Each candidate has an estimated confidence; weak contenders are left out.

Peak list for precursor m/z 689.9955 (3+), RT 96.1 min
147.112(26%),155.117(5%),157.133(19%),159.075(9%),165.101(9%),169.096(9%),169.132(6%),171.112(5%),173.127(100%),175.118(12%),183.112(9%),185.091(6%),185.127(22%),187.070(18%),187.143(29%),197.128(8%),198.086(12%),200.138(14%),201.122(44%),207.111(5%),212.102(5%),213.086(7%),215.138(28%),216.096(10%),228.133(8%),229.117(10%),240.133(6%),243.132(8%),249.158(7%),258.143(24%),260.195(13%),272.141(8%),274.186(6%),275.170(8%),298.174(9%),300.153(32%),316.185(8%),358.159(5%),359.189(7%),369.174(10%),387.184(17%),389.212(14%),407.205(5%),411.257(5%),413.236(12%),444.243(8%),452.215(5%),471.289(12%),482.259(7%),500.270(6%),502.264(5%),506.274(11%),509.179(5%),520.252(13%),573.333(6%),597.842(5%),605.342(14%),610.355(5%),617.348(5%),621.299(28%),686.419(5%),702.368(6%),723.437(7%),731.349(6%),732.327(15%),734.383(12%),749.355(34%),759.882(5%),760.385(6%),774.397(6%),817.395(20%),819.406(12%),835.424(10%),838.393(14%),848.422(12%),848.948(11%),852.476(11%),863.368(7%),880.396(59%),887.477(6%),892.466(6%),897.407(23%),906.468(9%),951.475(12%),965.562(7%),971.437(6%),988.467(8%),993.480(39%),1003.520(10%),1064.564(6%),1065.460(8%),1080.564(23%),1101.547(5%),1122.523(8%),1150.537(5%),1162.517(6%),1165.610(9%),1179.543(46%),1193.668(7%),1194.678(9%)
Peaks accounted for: {"175.118": "y1", "407.205": "y3", "506.274": "y4", "605.342": "y5", "734.383": "y6", "835.424": "y7", "906.468": "y8", "1003.520": "y9", "502.264": "y9^2", "509.179": "b4", "1065.460": "b9", "1162.517": "b10", "732.327": "b13^2"}
Matches: {"C[Pyro-carbamidomethyl]DIHKLDEAPATEVVMTR": 0.35}
Neutral mass: 2066.965 Da

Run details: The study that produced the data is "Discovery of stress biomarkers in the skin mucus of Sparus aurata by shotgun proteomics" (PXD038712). The biological material was derived from Sparus aurata. Sample conditions: material: skin mucus; treatment: hypoxia. Proteolysis was carried out with trypsin. The instrument was Q Exactive.